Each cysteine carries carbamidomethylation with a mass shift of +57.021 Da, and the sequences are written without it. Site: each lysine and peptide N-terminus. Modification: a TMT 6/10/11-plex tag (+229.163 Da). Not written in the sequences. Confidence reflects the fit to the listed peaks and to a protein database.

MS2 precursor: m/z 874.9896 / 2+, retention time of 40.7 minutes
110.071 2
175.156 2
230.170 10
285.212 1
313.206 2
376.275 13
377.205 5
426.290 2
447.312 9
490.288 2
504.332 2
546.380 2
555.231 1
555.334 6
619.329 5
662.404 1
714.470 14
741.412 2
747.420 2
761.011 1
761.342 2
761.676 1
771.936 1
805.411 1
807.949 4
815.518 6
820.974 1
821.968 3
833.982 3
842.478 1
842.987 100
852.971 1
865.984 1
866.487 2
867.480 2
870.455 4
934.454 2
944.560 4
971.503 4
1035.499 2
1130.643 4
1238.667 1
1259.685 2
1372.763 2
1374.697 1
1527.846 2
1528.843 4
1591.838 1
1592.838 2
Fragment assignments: 376.275: y1 | 447.312: y2 | 546.380: y3 | 714.470: y5 | 815.518: y6 | 944.560: y7 | 1130.643: y8 | 1259.685: y9 | 1372.763: y10 | 377.205: b1 | 490.288: b2 | 619.329: b3 | 805.411: b4 | 934.454: b5 | 1035.499: b6 | 426.290: b2-CH4SO | 555.334: b3-CH4SO | 741.412: b4-CH4SO | 870.455: b5-CH4SO | 971.503: b6-CH4SO | 1238.667: b9-CH4SO | 842.987: p-CH4SO²⁺ | 865.984: p-H2O²⁺ | 230.170: intact tag | 866.487: p-H2O²⁺ iso1
Shortlist:
1) M(ox)LEWETPAVAK (prob. 99%)
Modified residues: oxidation on M1
Molecular formula: C74[13C]8H131N15[15N]2O22S
Monoisotopic mass: 1747.9584 Da
Precursor mass error: +3.5 ppm
Share of listed intensity explained: 82%
Neutral mass: 1747.965 Da
Order not shown by the fragments: P7-A8

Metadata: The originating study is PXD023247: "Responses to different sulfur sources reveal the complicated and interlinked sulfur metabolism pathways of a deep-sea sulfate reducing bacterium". Sample source (organism): Oceanidesulfovibrio marinus. The sample: run type: fraction series; strain: CS1; material: cells. Digestion: trypsin. Spectra were acquired by HCD fragmentation; the instrument was Q Exactive Plus.